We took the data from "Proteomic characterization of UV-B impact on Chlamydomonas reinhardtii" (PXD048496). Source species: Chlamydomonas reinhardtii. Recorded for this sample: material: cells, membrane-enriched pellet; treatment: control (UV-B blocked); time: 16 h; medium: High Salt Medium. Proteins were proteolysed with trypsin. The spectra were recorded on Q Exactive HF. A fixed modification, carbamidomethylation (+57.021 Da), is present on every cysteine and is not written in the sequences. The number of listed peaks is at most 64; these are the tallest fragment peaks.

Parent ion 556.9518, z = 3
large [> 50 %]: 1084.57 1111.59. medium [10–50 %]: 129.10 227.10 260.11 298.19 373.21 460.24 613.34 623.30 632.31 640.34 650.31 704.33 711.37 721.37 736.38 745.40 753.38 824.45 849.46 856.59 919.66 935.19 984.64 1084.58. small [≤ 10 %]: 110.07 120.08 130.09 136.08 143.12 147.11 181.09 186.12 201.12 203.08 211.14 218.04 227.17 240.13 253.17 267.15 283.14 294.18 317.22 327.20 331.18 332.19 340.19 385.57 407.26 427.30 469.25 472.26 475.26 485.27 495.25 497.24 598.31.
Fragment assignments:
mz,ion
1084.58,y9
745.40,y6
632.31,y5
373.21,y6(2+)
129.10,y1-18
260.11,b3
598.31,y10-18(2+)
203.08,b2
485.27,y8-18(2+)
340.19,int(PEL)
147.11,y1
136.08,imm(Y)
201.12,y2-17
332.19,y3
130.09,y1-17
110.07,imm(H)
Top candidate: AMGVPEPELIHYNAK
Match confidence: 99%
PTMs: none; Monoisotopic mass: 1667.8341 Da; Precursor mass error: -0.3 ppm; Explained intensity: 21%; Bonds covered: 7 of 14; Species: Chlamydomonas reinhardtii; Neutral mass: 1667.834 Da